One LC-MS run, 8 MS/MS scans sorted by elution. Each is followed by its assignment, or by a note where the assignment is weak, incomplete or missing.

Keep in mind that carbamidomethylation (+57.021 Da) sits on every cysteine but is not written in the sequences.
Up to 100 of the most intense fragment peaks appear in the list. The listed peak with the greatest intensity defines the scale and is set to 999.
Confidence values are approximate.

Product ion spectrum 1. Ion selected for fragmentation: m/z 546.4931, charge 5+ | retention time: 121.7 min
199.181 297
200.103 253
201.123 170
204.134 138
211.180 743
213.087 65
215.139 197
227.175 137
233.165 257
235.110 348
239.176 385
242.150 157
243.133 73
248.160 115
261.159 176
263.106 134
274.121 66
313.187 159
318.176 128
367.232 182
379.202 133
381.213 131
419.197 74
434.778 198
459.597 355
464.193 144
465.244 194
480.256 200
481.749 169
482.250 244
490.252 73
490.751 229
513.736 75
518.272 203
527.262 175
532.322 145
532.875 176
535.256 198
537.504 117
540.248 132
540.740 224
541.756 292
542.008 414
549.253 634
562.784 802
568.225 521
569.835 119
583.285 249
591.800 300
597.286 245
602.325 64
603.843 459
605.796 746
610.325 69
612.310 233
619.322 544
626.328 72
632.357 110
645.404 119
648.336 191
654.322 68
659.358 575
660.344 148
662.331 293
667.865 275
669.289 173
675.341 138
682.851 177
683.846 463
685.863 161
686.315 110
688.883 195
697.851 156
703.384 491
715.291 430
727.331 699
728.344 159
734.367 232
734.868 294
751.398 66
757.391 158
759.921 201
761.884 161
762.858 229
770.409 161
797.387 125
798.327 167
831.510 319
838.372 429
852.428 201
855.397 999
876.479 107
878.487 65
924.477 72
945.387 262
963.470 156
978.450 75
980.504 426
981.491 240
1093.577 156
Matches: {"YRGEYKDNALLAQLIQDKLDAYK": "secure"}
Residues whose order the peaks leave open: Y1-Y5, D7-N8, D17-D20, A21-K23
Peaks accounted for:
mz,ion
313.187,int(LAQ)
381.213,y3
481.749,y8-H2O++
482.250,y8-NH3++
490.751,y8++
513.736,b8++
540.248,b9-H2O++
540.740,b9-NH3++
549.253,b9++
597.286,b10-NH3++
603.843,y10++
605.796,b10++
626.328,b16+++
659.358,y11-NH3++
662.331,b11++
667.865,y11++
669.289,b5
697.851,b12++
703.384,y12++
751.398,y13-NH3++
759.921,y13++
761.884,b13++
797.387,b6
852.428,y7
963.470,y8-NH3
980.504,y8
1093.577,y9

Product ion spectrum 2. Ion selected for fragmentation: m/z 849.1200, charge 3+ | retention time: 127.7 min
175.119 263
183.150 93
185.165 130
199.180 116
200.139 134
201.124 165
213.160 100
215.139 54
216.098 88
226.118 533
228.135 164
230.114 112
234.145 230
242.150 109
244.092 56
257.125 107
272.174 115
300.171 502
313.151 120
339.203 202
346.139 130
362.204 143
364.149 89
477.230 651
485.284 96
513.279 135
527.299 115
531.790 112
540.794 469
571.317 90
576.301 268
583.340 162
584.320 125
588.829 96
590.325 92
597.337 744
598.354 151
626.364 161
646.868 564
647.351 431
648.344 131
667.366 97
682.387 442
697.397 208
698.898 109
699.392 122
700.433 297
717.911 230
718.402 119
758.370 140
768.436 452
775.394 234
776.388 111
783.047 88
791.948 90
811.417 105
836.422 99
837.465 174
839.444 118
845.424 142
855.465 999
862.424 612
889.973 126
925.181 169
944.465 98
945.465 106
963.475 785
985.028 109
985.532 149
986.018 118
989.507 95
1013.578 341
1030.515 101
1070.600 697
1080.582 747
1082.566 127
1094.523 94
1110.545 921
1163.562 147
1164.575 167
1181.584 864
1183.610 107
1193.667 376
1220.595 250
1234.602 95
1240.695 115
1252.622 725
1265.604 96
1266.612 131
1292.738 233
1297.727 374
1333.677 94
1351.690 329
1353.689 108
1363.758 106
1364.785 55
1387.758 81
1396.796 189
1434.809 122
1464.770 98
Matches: {"NRLEALASPQIVAAFTSQAVDQSK at M+1": "probable"}
Residues whose order the peaks leave open: N1-E4, P9-Q10, Q18-A19, S23-K24
Peaks accounted for:
mz,ion
185.165,int(IV-CO)
213.160,int(IV)
216.098,int(SQ)
226.118,int(PQ)
230.114,y4-H2O++
234.145,y2
242.150,int(QI)
244.092,int(DQ)
313.151,int(SPQ)
339.203,int(PQI)
362.204,y3
477.230,y4
485.284,a4
513.279,b4
531.790,b10-H2O++
540.794,b10++
576.301,y5
584.320,b5
588.829,b11-NH3++
597.337,b11++
646.868,b12++
682.387,b13++
697.397,b6
717.911,b14++
758.370,y7-NH3
768.436,b7
775.394,y7
837.465,b8-H2O
855.465,b8
862.424,y8
945.465,y9-H2O
963.475,y9
985.028,b19++
985.532,b19++ 13C
1080.582,b10
1110.545,y10
1163.562,y11-H2O
1181.584,y11
1193.667,b11
1234.602,y12-H2O
1252.622,y12
1292.738,b12
1333.677,y13-H2O
1351.690,y13
1363.758,b13
1434.809,b14
1464.770,y14

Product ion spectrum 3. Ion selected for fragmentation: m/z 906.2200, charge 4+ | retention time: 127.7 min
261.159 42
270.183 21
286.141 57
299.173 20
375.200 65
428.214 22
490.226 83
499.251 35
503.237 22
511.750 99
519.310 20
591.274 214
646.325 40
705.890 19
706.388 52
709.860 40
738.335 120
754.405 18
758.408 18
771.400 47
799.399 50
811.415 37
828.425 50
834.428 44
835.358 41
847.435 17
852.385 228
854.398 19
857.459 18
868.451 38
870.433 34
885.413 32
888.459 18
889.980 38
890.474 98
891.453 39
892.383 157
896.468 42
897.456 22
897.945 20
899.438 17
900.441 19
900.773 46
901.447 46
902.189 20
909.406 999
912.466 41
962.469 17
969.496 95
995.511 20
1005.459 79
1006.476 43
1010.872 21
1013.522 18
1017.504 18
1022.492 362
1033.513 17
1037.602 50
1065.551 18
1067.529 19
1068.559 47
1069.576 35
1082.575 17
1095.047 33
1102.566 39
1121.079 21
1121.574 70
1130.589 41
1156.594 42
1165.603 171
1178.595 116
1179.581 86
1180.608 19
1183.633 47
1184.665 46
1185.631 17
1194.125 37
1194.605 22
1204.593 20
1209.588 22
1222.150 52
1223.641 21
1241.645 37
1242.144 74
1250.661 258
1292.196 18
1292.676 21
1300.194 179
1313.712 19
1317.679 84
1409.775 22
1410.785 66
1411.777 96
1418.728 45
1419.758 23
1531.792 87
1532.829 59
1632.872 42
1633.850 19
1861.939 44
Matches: {"ANLEAFTVDKDITLTNDKPATAIGVIGNFTDAER at M+1": "probable"}
Residues whose order the peaks leave open: A1-L3, T7-D11, N16-D17, P19-A22, A32-R34
Peaks accounted for:
mz,ion
270.183,int(IGV)
299.173,b3
375.200,y3
428.214,b4
490.226,y4
499.251,b5
503.237,y9-NH3++
511.750,y9++
591.274,y5
646.325,b6
709.860,b13++
738.335,y6
828.425,b8-H2O
835.358,y7-NH3
852.385,y7
892.383,y8-NH3
901.447,parent-H2O++++
909.406,y8
995.511,b18++
1005.459,y9-NH3
1010.872,b29+++
1022.492,y9
1121.079,b21-H2O++
1121.574,y10
1156.594,b22-H2O++
1165.603,b22++
1178.595,y11
1204.593,b11
1222.150,b23++
1241.645,b24-H2O++
1242.144,b24-NH3++
1250.661,b24++
1300.194,b25++
1317.679,b12
1418.728,b13
1531.792,b14
1632.872,b15
1861.939,b17

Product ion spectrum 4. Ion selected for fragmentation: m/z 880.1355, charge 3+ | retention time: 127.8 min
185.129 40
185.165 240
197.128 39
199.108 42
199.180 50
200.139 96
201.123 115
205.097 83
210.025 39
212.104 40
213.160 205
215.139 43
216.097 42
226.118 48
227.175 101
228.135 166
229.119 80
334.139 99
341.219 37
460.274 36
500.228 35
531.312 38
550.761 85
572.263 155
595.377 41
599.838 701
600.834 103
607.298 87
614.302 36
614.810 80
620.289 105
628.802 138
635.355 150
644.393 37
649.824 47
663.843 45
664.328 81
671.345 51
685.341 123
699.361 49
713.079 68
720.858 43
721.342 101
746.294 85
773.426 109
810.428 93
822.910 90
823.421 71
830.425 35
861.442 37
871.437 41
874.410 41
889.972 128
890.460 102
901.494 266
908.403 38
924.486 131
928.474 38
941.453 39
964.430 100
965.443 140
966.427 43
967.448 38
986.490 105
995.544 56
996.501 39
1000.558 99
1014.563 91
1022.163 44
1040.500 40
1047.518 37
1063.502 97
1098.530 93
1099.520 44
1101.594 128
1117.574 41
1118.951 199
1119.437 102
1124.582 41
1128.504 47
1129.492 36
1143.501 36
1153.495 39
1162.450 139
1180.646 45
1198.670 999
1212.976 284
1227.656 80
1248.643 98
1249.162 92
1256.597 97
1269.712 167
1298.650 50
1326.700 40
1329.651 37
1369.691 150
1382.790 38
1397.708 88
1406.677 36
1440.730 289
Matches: {"[Carbamyl]-AAGGGSYKGHVDILAPTVQELAALEK": "probable"}
Residues whose order the peaks leave open: A1-D12, A23-K26
Peaks accounted for:
mz,ion
185.129,int(LA)
199.108,int(PT)
199.180,int(IL-CO)
200.139,int(VQ-CO)
201.123,int(TV)
227.175,int(IL)
228.135,int(VQ)
229.119,int(DI)
460.274,y4
531.312,y5
572.263,b12++
599.838,y11++
620.289,b13-NH3++
628.802,b13++
635.355,y12++
644.393,y6
685.341,b14++
720.858,b15++
773.426,y7
901.494,y8
924.486,b19-H2O++
1000.558,y9
1101.594,y10
1143.501,b12
1180.646,y11-H2O
1198.670,y11
1256.597,b13
1269.712,y12
1369.691,b14
1382.790,y13
1440.730,b15

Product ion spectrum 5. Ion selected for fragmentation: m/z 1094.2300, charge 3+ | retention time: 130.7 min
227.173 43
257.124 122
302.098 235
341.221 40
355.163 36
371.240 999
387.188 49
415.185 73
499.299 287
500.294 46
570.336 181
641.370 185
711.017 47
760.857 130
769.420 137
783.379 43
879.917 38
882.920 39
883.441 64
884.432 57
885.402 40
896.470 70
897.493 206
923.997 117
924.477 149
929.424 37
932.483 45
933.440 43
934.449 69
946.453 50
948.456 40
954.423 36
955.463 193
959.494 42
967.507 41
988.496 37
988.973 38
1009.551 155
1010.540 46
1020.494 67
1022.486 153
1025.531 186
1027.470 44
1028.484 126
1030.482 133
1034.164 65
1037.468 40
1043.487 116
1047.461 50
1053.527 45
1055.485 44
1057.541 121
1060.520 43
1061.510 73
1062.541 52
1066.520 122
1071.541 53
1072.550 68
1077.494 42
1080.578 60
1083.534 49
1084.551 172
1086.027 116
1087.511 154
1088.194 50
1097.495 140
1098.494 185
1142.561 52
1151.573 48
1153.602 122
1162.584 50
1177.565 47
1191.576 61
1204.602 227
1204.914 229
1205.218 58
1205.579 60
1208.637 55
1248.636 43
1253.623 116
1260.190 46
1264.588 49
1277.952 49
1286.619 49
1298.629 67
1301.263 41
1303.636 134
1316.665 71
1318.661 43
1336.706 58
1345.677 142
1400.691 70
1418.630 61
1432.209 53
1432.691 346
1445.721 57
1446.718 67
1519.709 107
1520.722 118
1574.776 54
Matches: {"GPLGLTDLELAQQLQQEEYQQQQAAQPVR at M+1": "probable"}
Residues whose order the peaks leave open: G1-E9, L14-Q16, P27-R29
Peaks accounted for:
mz,ion
371.240,y3
387.188,int(GLTD)
499.299,y4
570.336,y5
641.370,y6
769.420,y7
896.470,b9
897.493,y8
1009.551,b10
1025.531,y9
1080.578,b11
1153.602,y10
1208.637,b12
1316.665,y11
1336.706,b13
1445.721,y12
1446.718,y12 13C
1574.776,y13

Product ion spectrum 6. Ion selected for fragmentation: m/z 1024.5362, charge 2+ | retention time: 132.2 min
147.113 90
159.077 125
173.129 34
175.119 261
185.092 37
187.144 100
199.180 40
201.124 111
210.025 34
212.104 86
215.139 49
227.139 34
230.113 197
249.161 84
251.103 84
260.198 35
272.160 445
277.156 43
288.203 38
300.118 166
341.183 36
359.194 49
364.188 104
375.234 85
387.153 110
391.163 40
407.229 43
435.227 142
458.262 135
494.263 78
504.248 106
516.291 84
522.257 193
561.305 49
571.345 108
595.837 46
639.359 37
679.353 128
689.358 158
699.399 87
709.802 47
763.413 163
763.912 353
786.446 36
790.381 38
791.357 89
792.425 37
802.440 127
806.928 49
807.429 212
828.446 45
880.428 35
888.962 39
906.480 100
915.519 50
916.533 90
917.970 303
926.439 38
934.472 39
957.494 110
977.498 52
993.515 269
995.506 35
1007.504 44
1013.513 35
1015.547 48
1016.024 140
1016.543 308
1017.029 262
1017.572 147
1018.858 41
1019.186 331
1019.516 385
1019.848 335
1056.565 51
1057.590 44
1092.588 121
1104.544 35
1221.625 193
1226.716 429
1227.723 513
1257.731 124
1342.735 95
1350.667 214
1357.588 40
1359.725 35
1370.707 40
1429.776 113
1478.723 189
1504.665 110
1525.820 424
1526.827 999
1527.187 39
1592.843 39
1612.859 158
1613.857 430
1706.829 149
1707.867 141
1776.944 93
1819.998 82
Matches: {"SALYSPSDPLTLLQ[Deamidated]ADTVR": "secure"}
Residues whose order the peaks leave open: S1-A2, P9-L10, L12-Q14, A15-D16, T17-V18
Peaks accounted for:
mz,ion
159.077,b2
175.119,y1
272.160,b3
364.188,int(LYS)
375.234,y3
387.153,int(SPSD)
407.229,a4
435.227,b4
494.263,a5
504.248,b5-H2O
522.257,b5
561.305,y5
763.912,y14++
807.429,y15++
880.428,y16-NH3++
888.962,y16++
916.533,y8
1013.513,b10-H2O
1015.547,parent-H2O++
1016.024,parent-NH3++
1017.572,y9
1227.723,y11
1342.735,y12
1429.776,y13
1526.827,y14
1613.857,y15
1776.944,y16

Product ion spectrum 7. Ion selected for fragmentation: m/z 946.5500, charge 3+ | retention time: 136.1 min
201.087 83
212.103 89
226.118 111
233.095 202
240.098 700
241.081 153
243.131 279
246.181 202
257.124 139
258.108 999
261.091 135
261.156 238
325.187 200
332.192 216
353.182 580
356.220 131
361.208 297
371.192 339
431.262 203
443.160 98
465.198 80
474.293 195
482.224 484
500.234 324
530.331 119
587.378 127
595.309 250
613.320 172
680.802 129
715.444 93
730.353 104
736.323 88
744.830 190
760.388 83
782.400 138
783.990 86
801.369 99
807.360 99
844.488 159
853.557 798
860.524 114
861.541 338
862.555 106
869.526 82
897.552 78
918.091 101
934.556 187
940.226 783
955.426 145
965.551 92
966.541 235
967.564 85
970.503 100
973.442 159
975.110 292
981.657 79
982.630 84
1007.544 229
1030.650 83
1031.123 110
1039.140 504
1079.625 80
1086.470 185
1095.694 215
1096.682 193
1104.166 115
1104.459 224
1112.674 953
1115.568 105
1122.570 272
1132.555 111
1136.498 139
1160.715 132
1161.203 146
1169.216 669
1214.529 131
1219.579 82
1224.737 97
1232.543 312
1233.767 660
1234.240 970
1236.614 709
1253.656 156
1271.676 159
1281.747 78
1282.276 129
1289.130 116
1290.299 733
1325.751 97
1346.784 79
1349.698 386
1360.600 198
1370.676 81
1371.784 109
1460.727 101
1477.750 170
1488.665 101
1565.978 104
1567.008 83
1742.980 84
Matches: {"EQLELFQNIRPLFINKPLIVVANK at M+1": "probable"}
Residues whose order the peaks leave open: E1-Q2, P11-I14, P17-I19, N23-K24
Peaks accounted for:
mz,ion
240.098,b2-H2O
241.081,b2-NH3
258.108,b2
261.156,y2
332.192,y3
353.182,b3-H2O
356.220,int(LEL)
371.192,b3
431.262,y4
482.224,b4-H2O
500.234,b4
530.331,y5
595.309,b5-H2O
613.320,b5
760.388,b6
853.557,y8
860.524,y22+++
861.541,y15++
918.091,y16++
940.226,parent-H2O+++
975.110,y17++
981.657,y9
1039.140,y18++
1095.694,y10
1104.166,y19-NH3++
1112.674,y19++
1115.568,b9
1160.715,y20-NH3++
1169.216,y20++
1224.737,y21-H2O++
1253.656,b10-H2O
1271.676,b10
1281.747,y22-NH3++
1290.299,y22++
1565.978,y14
Apparently also in the isolation window: EMAEIRDQMQQQLNDYEQLLDVK/3 at m/z 946.45, with y2 246.181, b2 261.091, y3 361.208, y4 474.293, y5 587.378, b6 730.353, b8 973.442, y8 1007.544, y9 1122.570, b10 1232.543, y10 1236.614, y11 1349.698, b11 1360.600, y12 1477.750, b12 1488.665

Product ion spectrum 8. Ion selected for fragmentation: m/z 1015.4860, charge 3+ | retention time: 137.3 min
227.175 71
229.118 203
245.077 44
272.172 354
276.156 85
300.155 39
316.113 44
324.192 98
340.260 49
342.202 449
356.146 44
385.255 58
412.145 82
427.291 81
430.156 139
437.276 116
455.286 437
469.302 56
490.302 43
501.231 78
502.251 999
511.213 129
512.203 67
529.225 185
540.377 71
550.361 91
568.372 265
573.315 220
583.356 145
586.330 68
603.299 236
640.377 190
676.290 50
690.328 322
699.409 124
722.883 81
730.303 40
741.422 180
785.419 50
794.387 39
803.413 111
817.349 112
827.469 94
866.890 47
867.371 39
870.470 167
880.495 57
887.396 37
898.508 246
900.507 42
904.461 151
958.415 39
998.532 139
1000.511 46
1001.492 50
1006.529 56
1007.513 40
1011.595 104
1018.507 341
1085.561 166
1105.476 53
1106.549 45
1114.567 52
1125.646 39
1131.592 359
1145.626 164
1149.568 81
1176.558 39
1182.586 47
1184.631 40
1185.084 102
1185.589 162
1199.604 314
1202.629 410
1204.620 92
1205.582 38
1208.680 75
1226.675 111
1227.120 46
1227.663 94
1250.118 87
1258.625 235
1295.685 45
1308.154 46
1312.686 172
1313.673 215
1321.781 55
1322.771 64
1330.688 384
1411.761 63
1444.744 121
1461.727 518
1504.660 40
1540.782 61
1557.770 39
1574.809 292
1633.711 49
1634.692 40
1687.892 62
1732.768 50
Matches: {"EDANVFASAM[Oxidation]MHALEVLNSQETGPTLPR": "uncertain", "EDANVFASAMM[Oxidation]HALEVLNSQETGPTLPR": "uncertain"}
The fragments leave the site open.
Peaks accounted for (best match):
mz,ion
245.077,b2
272.172,y2
316.113,b3
324.192,int(LEV-H2O)
342.202,int(LEV)
385.255,y3
412.145,b4-H2O
430.156,b4
455.286,int(LEVL)
501.231,a5
511.213,b5-H2O
512.203,b5-NH3
529.225,b5
583.356,y5
640.377,y6
676.290,b6
730.303,b7-NH3
741.422,y7
817.349,b15++
866.890,b16++
870.470,y8
887.396,b9-H2O
998.532,y9
1085.561,y10
1149.568,y21++
1176.558,y22-NH3++
1182.586,y11-NH3
1185.084,y22++
1185.589,y22++ 13C
1199.604,y11
1250.118,y23-NH3++
1258.625,y23++
1308.154,y24++
1312.686,y12
1411.761,y13
1504.660,b14
1540.782,y14
1633.711,b15
1732.768,b16

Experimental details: The material is from Homo sapiens. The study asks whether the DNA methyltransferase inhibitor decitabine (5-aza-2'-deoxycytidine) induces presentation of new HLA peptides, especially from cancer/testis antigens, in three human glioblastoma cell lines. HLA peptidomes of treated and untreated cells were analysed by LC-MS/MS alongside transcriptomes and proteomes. The sample: material: glioblastoma cell line cells. The fragments were produced by HCD.